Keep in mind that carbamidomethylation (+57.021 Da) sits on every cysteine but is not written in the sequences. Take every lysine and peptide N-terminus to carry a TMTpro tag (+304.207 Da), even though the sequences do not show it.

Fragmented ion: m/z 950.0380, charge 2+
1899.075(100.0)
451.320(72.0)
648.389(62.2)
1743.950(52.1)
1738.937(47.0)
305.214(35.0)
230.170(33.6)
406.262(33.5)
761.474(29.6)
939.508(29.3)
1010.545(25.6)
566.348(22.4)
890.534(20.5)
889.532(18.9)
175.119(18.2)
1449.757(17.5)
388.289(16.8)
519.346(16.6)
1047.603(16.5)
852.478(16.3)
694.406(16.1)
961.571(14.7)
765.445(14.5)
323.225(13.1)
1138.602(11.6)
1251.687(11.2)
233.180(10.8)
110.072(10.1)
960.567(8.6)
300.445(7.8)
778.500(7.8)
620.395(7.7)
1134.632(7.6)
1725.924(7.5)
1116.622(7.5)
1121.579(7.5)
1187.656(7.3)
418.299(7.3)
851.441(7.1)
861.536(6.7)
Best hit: TLELQASSAQDK
Confidence: 0.99
Runners-up: nothing close
Mods: only the fixed ones; Elemental formula: C69[13C]14H141N17[15N]4O28; Matched intensity: 69%; Bond coverage: 11 of 11; From protein: FYVE, RhoGEF and PH domain-containing protein 4 (FGD4, Q96M96)
Ion assignments: {"451.320": "y1", "566.348": "y2", "694.406": "y3", "765.445": "y4", "852.478": "y5", "939.508": "y6", "1010.545": "y7", "1138.602": "y8", "1251.687": "y9", "406.262": "b1", "519.346": "b2", "648.389": "b3", "761.474": "b4", "889.532": "b5", "960.567": "b6", "1047.603": "b7", "1134.632": "b8", "1121.579": "y8-NH3", "1116.622": "b8-H2O", "1187.656": "b9-H2O", "620.395": "a3", "861.536": "a5", "1899.075": "p", "305.214": "whole tag", "890.534": "b5 M+1"}

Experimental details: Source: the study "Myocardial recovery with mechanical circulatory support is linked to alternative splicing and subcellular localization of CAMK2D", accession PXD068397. Sample from Homo sapiens. Digested with trypsin. What were the spectra measured on? Q Exactive HF-X. Fragments with a clear isotope pattern were recalculated as singly charged ions.